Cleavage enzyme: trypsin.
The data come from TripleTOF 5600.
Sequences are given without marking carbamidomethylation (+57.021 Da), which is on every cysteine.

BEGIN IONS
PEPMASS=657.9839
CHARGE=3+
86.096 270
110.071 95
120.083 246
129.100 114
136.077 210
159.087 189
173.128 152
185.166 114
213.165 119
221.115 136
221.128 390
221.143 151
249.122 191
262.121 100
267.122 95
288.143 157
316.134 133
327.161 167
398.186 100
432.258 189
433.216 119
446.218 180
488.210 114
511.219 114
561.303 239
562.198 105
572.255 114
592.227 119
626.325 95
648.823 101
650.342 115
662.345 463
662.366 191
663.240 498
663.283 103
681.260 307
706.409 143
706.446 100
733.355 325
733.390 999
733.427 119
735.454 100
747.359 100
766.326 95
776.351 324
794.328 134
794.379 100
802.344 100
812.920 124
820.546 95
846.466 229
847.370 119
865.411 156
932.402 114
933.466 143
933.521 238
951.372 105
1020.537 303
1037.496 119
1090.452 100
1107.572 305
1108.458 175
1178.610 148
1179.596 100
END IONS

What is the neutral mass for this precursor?
Take the m/z, subtract 1.00728, multiply what remains by 3, and you get 1970.930 Da.

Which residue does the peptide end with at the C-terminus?
Lysine (K).

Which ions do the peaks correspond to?
432.26  y3 +WVK
561.30  y4 +E
662.35  y5 +T
733.39  y6 +A
846.47  y7 +L
933.52  y8 +S
1020.54  y9 +S
1107.57  y10 +S
1178.61  y11 +A
249.12  b2 +TF
681.26  b7
592.23  b6-H2O
776.35  b8-H2O
847.37  b9-H2O
1108.46  b12-H2O
221.13  a2
86.10  imm. L/I
120.08  imm. F

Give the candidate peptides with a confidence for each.
TFGCGSAIASSSLATEWVK
Probability correct: 0.99